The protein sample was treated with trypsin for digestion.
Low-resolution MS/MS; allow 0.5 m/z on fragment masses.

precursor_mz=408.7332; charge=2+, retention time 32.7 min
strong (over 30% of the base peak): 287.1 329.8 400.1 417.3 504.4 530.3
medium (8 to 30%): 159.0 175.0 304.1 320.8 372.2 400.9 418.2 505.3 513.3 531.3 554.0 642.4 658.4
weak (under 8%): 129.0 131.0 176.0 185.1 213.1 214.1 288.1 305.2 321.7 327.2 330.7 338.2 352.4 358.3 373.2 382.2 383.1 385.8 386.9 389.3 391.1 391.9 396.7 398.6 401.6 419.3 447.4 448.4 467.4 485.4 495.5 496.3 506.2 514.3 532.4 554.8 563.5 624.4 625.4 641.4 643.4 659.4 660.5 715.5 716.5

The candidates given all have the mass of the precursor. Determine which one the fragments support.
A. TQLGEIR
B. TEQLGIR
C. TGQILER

C (TGQILER).

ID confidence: secure, 99%
Fragment assignments:
m/z 175.0: y(1)
m/z 304.1: y(2)
m/z 417.3: y(3)
m/z 530.3: y(4)
m/z 658.4: y(5)
m/z 329.8: y(5)^2
m/z 715.5: y(6)
m/z 159.0: b(2)
m/z 287.1: b(3)
m/z 513.3: b(5)
m/z 642.4: b(6)
m/z 641.4: y(5)-NH3
m/z 320.8: y(5)-H2O^2
m/z 372.2: a(4)
m/z 418.2: y(3) iso1
m/z 514.3: b(5) iso1
m/z 531.3: y(4) iso1
m/z 643.4: b(6) iso1
m/z 659.4: y(5) iso1
m/z 716.5: y(6) iso1